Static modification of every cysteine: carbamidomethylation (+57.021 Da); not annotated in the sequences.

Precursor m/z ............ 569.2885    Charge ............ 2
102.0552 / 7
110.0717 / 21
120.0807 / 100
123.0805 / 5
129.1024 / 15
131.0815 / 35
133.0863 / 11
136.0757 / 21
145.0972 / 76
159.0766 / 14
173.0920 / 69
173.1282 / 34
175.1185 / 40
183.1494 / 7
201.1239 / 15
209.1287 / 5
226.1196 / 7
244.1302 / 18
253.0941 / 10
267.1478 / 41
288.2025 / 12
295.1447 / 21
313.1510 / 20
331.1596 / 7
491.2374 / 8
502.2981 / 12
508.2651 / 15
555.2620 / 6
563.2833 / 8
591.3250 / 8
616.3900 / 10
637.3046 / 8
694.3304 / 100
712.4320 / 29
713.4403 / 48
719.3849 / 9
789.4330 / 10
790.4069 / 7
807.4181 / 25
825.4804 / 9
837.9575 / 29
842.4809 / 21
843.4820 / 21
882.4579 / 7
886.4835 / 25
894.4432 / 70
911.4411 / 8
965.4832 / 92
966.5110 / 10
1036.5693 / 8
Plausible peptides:
1) TAASIGEWFR, 0.99
Modified residues: none | Molecular formula: C52H76N14O15 | Explained intensity: 63% | Protein match: ATP synthase subunit alpha, mitochondrial (ATP1, P07251) | Position in protein: 286-295 | Species: Saccharomyces cerevisiae | Specificity: one end was not made by the enzyme
Assignments:
* 175.1185 = y_1
* 508.2651 = y_3
* 637.3046 = y_4
* 694.3304 = y_5
* 807.4181 = y_6
* 894.4432 = y_7
* 965.4832 = y_8
* 173.0920 = b_2
* 244.1302 = b_3
* 331.1596 = b_4
* 491.2374 = y_3-NH3
* 226.1196 = b_3-H2O
* 313.1510 = b_4-H2O
* 145.0972 = a_2
* 131.0815 = int(AS-CO)
* 159.0766 = int(AS)
* 173.1282 = int(SI-CO)
* 201.1239 = int(SI)
* 102.0552 = E immonium
* 120.0807 = F immonium

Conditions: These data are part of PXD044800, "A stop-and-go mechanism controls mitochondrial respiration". Sample species: Saccharomyces cerevisiae. Sample details: material: mitochondria. Enzyme used for proteolysis: trypsin. Data were collected on Orbitrap Exploris 480.